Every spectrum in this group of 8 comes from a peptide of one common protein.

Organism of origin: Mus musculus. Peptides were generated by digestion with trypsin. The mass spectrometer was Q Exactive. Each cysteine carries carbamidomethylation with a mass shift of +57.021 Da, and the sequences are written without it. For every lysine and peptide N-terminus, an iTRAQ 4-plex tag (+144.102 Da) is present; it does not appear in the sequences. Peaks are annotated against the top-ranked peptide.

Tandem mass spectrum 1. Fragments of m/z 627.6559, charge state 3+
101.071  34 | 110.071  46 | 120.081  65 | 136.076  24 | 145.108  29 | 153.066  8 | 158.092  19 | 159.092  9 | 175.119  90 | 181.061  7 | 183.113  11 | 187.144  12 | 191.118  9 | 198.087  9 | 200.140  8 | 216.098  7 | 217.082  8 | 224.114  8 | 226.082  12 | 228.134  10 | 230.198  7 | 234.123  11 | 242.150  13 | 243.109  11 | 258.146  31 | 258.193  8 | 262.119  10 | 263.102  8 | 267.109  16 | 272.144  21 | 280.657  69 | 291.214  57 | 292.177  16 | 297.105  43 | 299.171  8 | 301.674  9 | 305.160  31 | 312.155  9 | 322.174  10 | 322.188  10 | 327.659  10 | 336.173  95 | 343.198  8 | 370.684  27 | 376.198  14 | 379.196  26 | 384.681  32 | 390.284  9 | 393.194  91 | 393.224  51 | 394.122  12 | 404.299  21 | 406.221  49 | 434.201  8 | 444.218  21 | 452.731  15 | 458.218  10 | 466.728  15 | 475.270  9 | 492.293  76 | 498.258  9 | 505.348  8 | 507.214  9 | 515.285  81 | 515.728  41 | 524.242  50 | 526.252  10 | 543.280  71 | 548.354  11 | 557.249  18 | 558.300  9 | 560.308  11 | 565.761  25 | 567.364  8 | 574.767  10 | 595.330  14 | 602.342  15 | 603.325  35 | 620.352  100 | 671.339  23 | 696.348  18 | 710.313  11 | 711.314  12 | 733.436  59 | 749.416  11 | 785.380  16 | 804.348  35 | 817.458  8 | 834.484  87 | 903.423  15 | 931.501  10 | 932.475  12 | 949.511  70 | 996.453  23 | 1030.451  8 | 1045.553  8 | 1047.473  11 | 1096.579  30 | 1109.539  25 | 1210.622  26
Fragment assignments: 175.119 [y1], 322.188 [y2], 393.224 [y3], 492.293 [y4], 620.352 [y5], 733.436 [y6], 834.484 [y7], 949.511 [y8], 1096.579 [y9], 1210.622 [y10], 292.177 [b1], 406.221 [b2], 543.280 [b3], 272.144 [b3++], 671.339 [b4], 336.173 [b4++], 785.380 [b5], 393.194 [b5++], 466.728 [b6++], 1047.473 [b7], 524.242 [b7++], 574.767 [b8++], 158.092 [y1-NH3], 305.160 [y2-NH3], 376.198 [y3-NH3], 475.270 [y4-NH3], 603.325 [y5-NH3], 817.458 [y7-NH3], 931.501 [y8-H2O], 526.252 [b3-NH3], 327.659 [b4-NH3++], 384.681 [b5-NH3++], 458.218 [b6-NH3++], 1030.451 [b7-NH3], 515.728 [b7-NH3++], 565.761 [b8-H2O++], 515.285 [a3], 200.140 [int. QV-CO], 217.082 [int. DT], 228.134 [int. QV], 234.123 [int. NF-CO], 242.150 [int. LQ], 243.109 [int. QN], 262.119 [int. NF], 263.102 [int. FD], 299.171 [int. QVA], 343.198 [int. TLQ], 101.071 [Imm-Q], 110.071 [Imm-H], 120.081 [Imm-F], 145.108 [whole tag]
Candidate: FNHQNFDTLQVAFR, confident, 99%

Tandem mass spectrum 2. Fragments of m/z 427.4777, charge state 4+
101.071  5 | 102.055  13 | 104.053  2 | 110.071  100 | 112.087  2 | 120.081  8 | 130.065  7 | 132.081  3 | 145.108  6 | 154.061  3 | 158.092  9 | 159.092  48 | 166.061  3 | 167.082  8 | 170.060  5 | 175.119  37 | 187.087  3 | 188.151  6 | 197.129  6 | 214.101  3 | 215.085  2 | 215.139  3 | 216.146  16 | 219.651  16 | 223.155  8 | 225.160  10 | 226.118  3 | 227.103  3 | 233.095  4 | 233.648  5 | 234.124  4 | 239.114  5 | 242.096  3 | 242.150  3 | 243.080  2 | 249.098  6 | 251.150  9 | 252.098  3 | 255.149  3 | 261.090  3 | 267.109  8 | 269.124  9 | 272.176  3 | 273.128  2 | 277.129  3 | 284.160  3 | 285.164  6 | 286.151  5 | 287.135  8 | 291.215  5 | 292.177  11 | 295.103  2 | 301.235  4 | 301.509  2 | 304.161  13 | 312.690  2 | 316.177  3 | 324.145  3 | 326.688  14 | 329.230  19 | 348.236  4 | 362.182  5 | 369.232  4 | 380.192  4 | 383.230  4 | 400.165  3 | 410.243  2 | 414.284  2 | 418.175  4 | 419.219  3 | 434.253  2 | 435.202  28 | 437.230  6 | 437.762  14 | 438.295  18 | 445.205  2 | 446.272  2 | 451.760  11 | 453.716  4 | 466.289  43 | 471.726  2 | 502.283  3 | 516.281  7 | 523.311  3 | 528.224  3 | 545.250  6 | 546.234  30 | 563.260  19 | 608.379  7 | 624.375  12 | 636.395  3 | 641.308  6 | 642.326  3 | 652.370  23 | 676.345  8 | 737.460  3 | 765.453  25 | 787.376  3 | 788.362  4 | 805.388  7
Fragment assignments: 175.119 [y1], 304.161 [y2], 435.202 [y3], 563.260 [y4], 676.345 [y5], 805.388 [y6], 471.726 [y7++], 216.146 [b1], 329.230 [b2], 466.289 [b3], 233.648 [b3++], 652.370 [b4], 326.688 [b4++], 765.453 [b5], 383.230 [b5++], 451.760 [b6++], 301.509 [b6+++], 516.281 [b7++], 158.092 [y1-NH3], 286.151 [y2-H2O], 287.135 [y2-NH3], 418.175 [y3-NH3], 545.250 [y4-H2O], 546.234 [y4-NH3], 273.128 [y4-H2O++], 787.376 [y6-H2O], 788.362 [y6-NH3], 188.151 [a1], 301.235 [a2], 438.295 [a3], 624.375 [a4], 737.460 [a5], 223.155 [int. LH-CO], 233.095 [int. ME-CO], 239.114 [int. HE-CO], 242.150 [int. LQ], 243.080 [int. ME-H2O], 249.098 [int. HE-H2O], 251.150 [int. LH], 261.090 [int. ME], 267.109 [int. HE], 324.145 [int. HW], 362.182 [int. LHE-H2O], 380.192 [int. LHE], 437.230 [int. LHW], 101.071 [Imm-Q], 102.055 [Imm-E], 104.053 [Imm-M], 110.071 [Imm-H], 112.087 [Imm-R-NH3], 159.092 [Imm-W], 145.108 [whole tag]
Candidate: ALHWLHELQMER, confident, 99%

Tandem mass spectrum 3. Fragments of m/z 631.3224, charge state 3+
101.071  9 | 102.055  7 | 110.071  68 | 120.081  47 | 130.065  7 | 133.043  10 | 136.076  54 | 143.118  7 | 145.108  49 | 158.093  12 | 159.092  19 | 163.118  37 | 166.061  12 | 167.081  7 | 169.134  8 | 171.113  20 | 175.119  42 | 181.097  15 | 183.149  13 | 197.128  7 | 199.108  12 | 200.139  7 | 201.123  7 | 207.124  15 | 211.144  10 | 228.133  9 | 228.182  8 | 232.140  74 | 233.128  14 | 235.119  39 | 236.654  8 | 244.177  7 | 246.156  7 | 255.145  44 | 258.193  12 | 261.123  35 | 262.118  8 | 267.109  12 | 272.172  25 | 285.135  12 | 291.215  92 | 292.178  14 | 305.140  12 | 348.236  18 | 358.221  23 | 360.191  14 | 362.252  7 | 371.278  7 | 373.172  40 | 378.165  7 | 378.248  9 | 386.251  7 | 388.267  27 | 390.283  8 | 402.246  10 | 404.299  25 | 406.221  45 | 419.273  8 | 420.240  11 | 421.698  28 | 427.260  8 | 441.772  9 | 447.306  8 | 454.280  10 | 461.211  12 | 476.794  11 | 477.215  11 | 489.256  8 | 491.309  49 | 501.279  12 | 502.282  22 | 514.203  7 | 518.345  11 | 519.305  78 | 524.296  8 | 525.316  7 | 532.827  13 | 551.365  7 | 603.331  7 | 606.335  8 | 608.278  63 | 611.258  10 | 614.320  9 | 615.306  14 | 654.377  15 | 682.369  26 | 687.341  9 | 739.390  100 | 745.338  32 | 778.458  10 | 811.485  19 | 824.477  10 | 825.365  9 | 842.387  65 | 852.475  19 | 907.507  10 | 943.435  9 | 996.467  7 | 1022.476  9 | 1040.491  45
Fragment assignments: 175.119 [y1], 232.140 [y2], 461.211 [y4], 608.278 [y5], 745.338 [y6], 373.172 [y6++], 842.387 [y7], 421.698 [y7++], 943.435 [y8], 1040.491 [y9], 292.178 [b1], 406.221 [b2], 519.305 [b3], 682.369 [b4], 739.390 [b5], 852.475 [b6], 158.093 [y1-NH3], 825.365 [y7-NH3], 1022.476 [y9-H2O], 502.282 [b3-NH3], 491.309 [a3], 654.377 [a4], 824.477 [a6], 143.118 [int. GI-CO], 171.113 [int. GI], 181.097 [int. PT-H2O], 183.149 [int. IP-CO], 199.108 [int. PT], 200.139 [int. NL-CO], 207.124 [int. PH-CO], 211.144 [int. IP], 228.133 [int. NL], 235.119 [int. PH], 262.118 [int. FN], 285.135 [int. HF], 514.203 [int. HFND], 611.258 [int. PHFND], 110.071 [Imm-H], 120.081 [Imm-F], 136.076 [Imm-Y], 145.108 [whole tag]
Candidate: FNLYGIPTPHFNDGR, confident, 99%

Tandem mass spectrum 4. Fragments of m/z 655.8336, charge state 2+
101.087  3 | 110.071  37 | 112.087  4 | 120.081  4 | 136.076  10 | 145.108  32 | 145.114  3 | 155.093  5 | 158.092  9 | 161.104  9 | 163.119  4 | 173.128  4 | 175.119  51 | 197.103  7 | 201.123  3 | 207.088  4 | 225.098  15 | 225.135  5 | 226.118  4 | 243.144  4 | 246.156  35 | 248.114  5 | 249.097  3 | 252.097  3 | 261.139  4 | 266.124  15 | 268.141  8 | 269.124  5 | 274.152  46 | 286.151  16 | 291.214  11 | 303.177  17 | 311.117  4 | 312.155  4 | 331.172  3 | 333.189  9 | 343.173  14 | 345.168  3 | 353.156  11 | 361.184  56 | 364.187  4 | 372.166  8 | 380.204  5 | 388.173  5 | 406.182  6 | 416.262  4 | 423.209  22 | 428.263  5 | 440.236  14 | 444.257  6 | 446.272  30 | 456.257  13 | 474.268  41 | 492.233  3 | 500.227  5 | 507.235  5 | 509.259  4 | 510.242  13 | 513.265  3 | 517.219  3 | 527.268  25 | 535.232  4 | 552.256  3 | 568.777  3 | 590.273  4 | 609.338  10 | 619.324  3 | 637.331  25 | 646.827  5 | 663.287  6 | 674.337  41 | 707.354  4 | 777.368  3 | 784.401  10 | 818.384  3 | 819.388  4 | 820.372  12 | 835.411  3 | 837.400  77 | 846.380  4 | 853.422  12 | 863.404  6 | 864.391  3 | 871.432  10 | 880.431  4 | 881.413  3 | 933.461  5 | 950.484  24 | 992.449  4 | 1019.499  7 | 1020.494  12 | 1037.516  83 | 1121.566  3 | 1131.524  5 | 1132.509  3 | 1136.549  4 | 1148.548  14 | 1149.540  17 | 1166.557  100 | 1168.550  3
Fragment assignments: 175.119 [y1], 303.177 [y2], 440.236 [y3], 527.268 [y4], 674.337 [y5], 837.400 [y6], 950.484 [y7], 1037.516 [y8], 274.152 [b1], 361.184 [b2], 474.268 [b3], 637.331 [b4], 784.401 [b5], 871.432 [b6], 1136.549 [b8], 568.777 [b8++], 158.092 [y1-NH3], 286.151 [y2-NH3], 423.209 [y3-NH3], 509.259 [y4-H2O], 510.242 [y4-NH3], 819.388 [y6-H2O], 820.372 [y6-NH3], 933.461 [y7-NH3], 1019.499 [y8-H2O], 1020.494 [y8-NH3], 343.173 [b2-H2O], 456.257 [b3-H2O], 619.324 [b4-H2O], 853.422 [b6-H2O], 246.156 [a1], 333.189 [a2], 446.272 [a3], 609.338 [a4], 646.827 [precursor-H2O++], 173.128 [int. SI-CO], 197.103 [int. SH-CO], 201.123 [int. SI], 207.088 [int. SH-H2O], 225.098 [int. SH], 266.124 [int. HQ], 353.156 [int. SHQ], 364.187 [int. SIY], 372.166 [int. FSH], 500.227 [int. FSHQ], 535.232 [int. YFSH], 110.071 [Imm-H], 112.087 [Imm-R-NH3], 120.081 [Imm-F], 136.076 [Imm-Y], 145.108 [whole tag]
Candidate: ESIYFSHQR, confident, 99%

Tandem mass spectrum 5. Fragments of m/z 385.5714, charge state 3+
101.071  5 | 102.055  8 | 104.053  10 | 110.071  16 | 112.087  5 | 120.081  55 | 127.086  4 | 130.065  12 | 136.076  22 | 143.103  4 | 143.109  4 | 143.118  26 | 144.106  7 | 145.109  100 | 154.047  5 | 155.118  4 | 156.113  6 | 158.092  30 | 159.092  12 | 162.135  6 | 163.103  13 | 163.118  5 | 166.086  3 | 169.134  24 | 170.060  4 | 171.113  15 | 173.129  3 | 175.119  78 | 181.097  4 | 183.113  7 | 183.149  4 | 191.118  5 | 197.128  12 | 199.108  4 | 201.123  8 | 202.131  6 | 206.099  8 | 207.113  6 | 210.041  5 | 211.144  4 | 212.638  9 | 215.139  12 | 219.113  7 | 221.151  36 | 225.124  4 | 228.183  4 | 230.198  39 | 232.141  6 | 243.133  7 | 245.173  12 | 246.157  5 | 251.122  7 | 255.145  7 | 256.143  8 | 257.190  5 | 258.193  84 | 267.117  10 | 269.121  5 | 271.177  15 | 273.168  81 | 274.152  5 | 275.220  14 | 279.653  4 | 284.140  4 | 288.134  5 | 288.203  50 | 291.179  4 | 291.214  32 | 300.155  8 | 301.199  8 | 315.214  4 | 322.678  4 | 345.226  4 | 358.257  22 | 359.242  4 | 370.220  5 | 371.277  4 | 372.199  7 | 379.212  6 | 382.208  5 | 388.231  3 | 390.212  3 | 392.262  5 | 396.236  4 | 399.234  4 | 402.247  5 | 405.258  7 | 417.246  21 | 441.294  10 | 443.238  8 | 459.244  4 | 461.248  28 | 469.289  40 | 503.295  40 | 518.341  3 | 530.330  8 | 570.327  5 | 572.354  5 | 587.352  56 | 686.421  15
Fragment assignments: 175.119 [y1], 288.203 [y2], 417.246 [y3], 530.330 [y4], 587.352 [y5], 686.421 [y6], 273.168 [b1], 370.220 [b2], 469.289 [b3], 158.092 [y1-NH3], 271.177 [y2-NH3], 399.234 [y3-H2O], 570.327 [y5-NH3], 245.173 [a1], 441.294 [a3], 300.155 [int. GLE], 101.071 [Imm-Q], 102.055 [Imm-E], 112.087 [Imm-R-NH3], 145.109 [whole tag]
Candidate: QPVVGLELR, confident, 99%

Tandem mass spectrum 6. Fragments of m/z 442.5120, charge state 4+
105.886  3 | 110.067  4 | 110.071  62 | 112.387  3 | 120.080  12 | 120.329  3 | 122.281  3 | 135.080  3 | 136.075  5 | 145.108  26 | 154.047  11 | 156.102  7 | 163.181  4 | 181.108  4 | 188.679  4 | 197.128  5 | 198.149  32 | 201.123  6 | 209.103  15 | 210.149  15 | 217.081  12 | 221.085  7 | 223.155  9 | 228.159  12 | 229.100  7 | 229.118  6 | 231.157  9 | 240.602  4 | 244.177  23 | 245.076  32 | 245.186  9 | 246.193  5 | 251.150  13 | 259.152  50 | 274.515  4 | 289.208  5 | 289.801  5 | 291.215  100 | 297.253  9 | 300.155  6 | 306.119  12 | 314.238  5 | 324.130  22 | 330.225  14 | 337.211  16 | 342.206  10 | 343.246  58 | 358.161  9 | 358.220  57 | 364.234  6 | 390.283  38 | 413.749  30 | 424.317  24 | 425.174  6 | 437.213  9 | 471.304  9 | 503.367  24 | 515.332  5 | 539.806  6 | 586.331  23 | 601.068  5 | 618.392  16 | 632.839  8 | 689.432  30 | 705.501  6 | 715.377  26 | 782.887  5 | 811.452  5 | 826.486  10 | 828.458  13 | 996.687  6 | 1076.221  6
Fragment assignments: 291.215 [y1], 390.283 [y2], 503.367 [y3], 618.392 [y4], 689.432 [y5], 826.486 [y6], 413.749 [y6++], 259.152 [b1], 358.220 [b2], 471.304 [b3], 586.331 [b4], 715.377 [b5], 828.458 [b6], 539.806 [b8++], 632.839 [b10++], 231.157 [a1], 330.225 [a2], 181.108 [int. HA-CO], 201.123 [int. LD-CO], 209.103 [int. HA], 217.081 [int. DE-CO], 223.155 [int. LH-CO], 229.118 [int. LD], 245.076 [int. DE], 251.150 [int. LH], 300.155 [int. ADL], 324.130 [int. HAD], 358.161 [int. LDE], 364.234 [int. LLH], 437.213 [int. LHAD], 110.071 [Imm-H], 145.108 [whole tag]
Candidate: NVLDELLHADLVK, confident, 99%

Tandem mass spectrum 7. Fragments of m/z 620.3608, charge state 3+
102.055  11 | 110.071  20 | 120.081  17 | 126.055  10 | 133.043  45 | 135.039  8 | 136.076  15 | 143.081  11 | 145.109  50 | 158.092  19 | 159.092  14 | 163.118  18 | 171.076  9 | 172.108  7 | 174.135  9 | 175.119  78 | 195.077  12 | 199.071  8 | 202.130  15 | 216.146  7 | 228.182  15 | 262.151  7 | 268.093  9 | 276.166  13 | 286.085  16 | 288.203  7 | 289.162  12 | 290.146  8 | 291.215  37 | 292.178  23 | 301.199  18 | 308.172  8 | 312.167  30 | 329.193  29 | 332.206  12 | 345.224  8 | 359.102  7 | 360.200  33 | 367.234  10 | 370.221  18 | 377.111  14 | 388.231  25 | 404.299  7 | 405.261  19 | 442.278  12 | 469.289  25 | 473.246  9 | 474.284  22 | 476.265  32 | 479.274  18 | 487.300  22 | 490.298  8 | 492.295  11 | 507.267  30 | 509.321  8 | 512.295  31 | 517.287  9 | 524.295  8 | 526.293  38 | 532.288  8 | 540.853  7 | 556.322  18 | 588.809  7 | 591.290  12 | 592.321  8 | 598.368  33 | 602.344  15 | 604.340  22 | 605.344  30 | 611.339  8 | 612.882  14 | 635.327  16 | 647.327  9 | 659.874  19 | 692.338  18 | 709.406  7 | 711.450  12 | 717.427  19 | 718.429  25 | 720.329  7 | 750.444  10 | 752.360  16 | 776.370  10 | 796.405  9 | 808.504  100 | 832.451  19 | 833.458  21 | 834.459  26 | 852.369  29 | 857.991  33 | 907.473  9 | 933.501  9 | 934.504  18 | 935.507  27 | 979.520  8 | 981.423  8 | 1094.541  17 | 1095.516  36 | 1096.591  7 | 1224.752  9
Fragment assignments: 175.119 [y1], 329.193 [y3], 442.278 [y4], 598.368 [y6], 711.450 [y7], 808.504 [y8], 540.853 [y9++], 1224.752 [y11], 612.882 [y11++], 750.444 [y13++], 202.130 [b1], 289.162 [b2], 360.200 [b3], 507.267 [b4], 635.327 [b5], 526.293 [b8++], 659.874 [b11++], 709.406 [b12++], 158.092 [y1-NH3], 312.167 [y3-NH3], 517.287 [b8-H2O++], 174.135 [a1], 332.206 [a3], 479.274 [a4], 367.234 [int. PLGV], 120.081 [Imm-F], 145.109 [whole tag]
Candidate: GSAFQGSKPLGVLPGR, confident, 99%

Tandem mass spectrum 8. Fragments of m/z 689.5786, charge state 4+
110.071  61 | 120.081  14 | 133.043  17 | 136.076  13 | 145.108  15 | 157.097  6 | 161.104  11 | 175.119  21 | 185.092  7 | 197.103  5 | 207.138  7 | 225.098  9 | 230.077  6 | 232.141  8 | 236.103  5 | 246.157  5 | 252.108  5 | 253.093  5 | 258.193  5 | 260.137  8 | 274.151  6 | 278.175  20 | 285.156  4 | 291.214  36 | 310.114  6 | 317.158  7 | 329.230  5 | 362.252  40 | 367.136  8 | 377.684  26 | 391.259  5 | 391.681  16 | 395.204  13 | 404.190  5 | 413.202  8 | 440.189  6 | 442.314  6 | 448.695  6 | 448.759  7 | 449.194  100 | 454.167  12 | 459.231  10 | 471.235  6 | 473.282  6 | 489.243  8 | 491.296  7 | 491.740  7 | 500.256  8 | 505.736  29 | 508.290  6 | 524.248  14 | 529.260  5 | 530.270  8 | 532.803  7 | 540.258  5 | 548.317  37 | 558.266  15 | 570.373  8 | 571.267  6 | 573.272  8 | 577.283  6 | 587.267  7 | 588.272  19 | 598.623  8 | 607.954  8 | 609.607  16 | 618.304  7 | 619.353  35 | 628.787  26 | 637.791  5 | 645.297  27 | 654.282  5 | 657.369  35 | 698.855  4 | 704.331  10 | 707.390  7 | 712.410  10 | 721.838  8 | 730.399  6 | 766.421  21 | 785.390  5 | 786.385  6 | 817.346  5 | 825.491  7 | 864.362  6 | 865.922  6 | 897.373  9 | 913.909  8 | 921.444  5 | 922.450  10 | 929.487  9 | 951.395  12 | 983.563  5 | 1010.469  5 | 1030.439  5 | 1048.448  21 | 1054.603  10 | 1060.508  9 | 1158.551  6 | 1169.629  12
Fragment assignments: 291.214 [y1], 362.252 [y2], 491.296 [y3], 548.317 [y4], 619.353 [y5], 766.421 [y6], 929.487 [y7], 1158.551 [y9], 704.331 [y17+++], 274.151 [b1], 459.231 [b3], 588.272 [b4], 645.297 [b5], 391.681 [b6++], 897.373 [b7], 449.194 [b7++], 1010.469 [b8], 505.736 [b8++], 587.267 [b9++], 637.791 [b10++], 571.267 [b14+++], 913.909 [b15++], 609.607 [b15+++], 473.282 [y3-H2O], 921.444 [y15-NH3++], 440.189 [b7-H2O++], 628.787 [b10-H2O++], 721.838 [b12-H2O++], 246.157 [a1], 197.103 [int. SH-CO], 225.098 [int. SH], 230.077 [int. ND], 252.108 [int. HN], 253.093 [int. HD], 310.114 [int. GHD], 367.136 [int. HND], 454.167 [int. SHND], 110.071 [Imm-H], 120.081 [Imm-F], 136.076 [Imm-Y], 145.108 [whole tag]
Candidate: EGQEGHDLYTVSHNDYFAGEAK, confident, 99%

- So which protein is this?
  EF-hand domain-containing family member B (Efhb, Q8CDU5).

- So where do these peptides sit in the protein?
  GSAFQGSKPLGVLPGR (113-128), QPVVGLELR (181-189), ESIYFSHQR (374-382), EGQEGHDLYTVSHNDYFAGEAK (432-453), FNLYGIPTPHFNDGR (465-479), ALHWLHELQMER (484-495), FNHQNFDTLQVAFR (578-591), NVLDELLHADLVK (836-848).

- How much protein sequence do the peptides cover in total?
  Out of 853 residues, 110; that is 13%.